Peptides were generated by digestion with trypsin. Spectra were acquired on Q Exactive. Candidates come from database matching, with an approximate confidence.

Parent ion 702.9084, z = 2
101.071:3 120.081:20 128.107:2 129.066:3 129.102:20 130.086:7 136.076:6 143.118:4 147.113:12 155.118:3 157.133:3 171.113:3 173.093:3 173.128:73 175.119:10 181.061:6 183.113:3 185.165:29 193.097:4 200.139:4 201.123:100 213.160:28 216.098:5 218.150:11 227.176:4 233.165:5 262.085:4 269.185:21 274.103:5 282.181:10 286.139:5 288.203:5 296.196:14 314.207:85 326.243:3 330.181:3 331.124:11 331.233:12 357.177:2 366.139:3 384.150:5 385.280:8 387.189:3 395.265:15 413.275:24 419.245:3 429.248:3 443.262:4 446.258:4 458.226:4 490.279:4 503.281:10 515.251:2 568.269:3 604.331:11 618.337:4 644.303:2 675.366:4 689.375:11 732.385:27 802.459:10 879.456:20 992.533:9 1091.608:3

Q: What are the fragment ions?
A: y1+ = 147.113, y2+ = 218.150, y3+ = 331.233, y4+ = 446.258, y5+ = 503.281, y6+ = 604.331, y7+ = 675.366, y8+ = 732.385, y9+ = 879.456, y10+ = 992.533, y11+ = 1091.608, b2+ = 201.123, b3+ = 314.207, b4+ = 413.275, y1-H2O+ = 129.102, y1-NH3+ = 130.086, y2-H2O+ = 200.139, b2-H2O+ = 183.113, b3-H2O+ = 296.196, b4-H2O+ = 395.265, a2+ = 173.128, a4+ = 385.280, int GA-CO = 101.071, int GA = 129.066, int AT = 173.093, int IV-CO = 185.165, int IV = 213.160, int II = 227.176, int TGD = 274.103, int GDL = 286.139, int IIV = 326.243, int GDLA = 357.177, int TGDL = 387.189, imm F = 120.081

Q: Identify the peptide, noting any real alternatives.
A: SIIVIFGATGDLAK, probability 0.99

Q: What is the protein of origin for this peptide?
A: Glucose-6-phosphate 1-dehydrogenase (zwf_4, A0AAX6BSC0), residues 8 to 21; number of other genes with the same peptide: 1.

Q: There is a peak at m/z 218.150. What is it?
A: m/z 218.150 is labelled y2+, which refers to the last 2 residues (AK), charge 1+.